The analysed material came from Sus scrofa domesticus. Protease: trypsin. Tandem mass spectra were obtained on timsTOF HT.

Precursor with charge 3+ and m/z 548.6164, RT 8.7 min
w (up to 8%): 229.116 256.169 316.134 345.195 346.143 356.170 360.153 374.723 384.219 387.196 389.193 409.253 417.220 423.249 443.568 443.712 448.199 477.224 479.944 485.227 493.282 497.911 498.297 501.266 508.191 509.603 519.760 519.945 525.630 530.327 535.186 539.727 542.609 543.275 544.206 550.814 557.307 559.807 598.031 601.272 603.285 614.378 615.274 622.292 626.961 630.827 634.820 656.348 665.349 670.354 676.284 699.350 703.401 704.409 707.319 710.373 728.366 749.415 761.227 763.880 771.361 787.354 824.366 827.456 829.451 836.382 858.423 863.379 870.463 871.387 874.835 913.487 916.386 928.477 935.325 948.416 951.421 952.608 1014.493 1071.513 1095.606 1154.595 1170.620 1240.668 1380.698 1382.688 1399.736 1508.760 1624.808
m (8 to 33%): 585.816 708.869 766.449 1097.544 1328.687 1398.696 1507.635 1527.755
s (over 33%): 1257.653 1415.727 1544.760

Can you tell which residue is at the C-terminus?
Lysine (K)

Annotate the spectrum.
229.116 is b2; 356.170 is int AFH; 374.723 is y7-H2O(2+); 384.219 is int GKTP; 443.568 is y13(3+); 530.327 is y5; 542.609 is p-H2O(3+); 557.307 is y10(2+); 585.816 is y11(2+); 699.350 is y14-H2O(2+); 749.415 is y7-NH3; 763.880 is y15-H2O(2+); 766.449 is y7; 1095.606 is y10-H2O; 1170.620 is y11; 1257.653 is y12; 1328.687 is y13; 1398.696 is y14-NH3; 1415.727 is y14; 1527.755 is y15-NH3; 1544.760 is y15

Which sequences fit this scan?
VESASGEAFHVGKTPK 0.95